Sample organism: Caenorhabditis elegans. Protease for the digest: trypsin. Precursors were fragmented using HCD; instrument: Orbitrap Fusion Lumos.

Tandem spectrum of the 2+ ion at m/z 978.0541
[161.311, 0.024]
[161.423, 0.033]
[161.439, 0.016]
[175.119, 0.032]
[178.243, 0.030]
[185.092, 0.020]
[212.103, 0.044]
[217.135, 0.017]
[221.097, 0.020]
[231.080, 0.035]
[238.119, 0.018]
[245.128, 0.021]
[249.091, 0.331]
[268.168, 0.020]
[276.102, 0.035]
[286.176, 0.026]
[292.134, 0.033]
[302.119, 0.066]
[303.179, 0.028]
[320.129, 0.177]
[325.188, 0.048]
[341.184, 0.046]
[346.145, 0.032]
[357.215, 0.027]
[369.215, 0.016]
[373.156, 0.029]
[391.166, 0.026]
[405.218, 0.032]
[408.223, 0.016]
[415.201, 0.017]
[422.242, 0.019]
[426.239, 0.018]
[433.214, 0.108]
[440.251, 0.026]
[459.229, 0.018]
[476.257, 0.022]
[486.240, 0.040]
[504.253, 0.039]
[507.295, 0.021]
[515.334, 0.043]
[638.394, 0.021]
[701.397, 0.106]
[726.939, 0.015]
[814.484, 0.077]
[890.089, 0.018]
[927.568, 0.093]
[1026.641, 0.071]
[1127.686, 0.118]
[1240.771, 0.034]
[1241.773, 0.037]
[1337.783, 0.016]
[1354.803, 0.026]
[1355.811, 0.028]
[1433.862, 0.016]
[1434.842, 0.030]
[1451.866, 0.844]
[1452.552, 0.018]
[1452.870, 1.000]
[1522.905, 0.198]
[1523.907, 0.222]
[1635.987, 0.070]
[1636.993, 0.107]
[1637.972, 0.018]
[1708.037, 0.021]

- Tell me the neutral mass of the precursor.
  M = (m/z − 1.00728) × 2 = 1954.094 Da.

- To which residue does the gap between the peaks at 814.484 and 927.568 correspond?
  The residue matching the gap of 113.084 is leucine or isoleucine (L/I), residue mass 113.084.

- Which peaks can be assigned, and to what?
  175.119 [y1] | 303.179 [y3] | 515.334 [y5] | 701.397 [y7] | 814.484 [y8] | 927.568 [y9] | 1026.641 [y10] | 1127.686 [y11] | 1240.771 [y12] | 1354.803 [y13] | 1451.866 [y14] | 1522.905 [y15] | 1635.987 [y16] | 249.091 [b2] | 320.129 [b3] | 433.214 [b4] | 504.253 [b5] | 1337.783 [y13-NH3] | 1433.862 [y14-H2O] | 1434.842 [y14-NH3] | 185.092 [b2-CH4SO] | 231.080 [b2-H2O] | 302.119 [b3-H2O] | 369.215 [b4-CH4SO] | 415.201 [b4-H2O] | 440.251 [b5-CH4SO] | 486.240 [b5-H2O] | 221.097 [a2] | 292.134 [a3] | 405.218 [a4] | 476.257 [a5] | 212.103 [internal PN] | 268.168 [internal TAL-H2O] | 286.176 [internal TAL] | 325.188 [internal PNL] | 357.215 [internal TALA] | 426.239 [internal PNLT] | 638.394 [internal PNLTVL] | 1241.773 [y12 isotope] | 1355.811 [y13 isotope] | 1452.870 [y14 isotope] | 1523.907 [y15 isotope] | 1636.993 [y16 isotope]

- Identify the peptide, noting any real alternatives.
  M[+15.9949]TALAPNLTVLLGELVGAR
How sure: firm, 99%
Alternatives: none

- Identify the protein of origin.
  Nop domain-containing protein (nol-58, O45012), residues 277 to 295.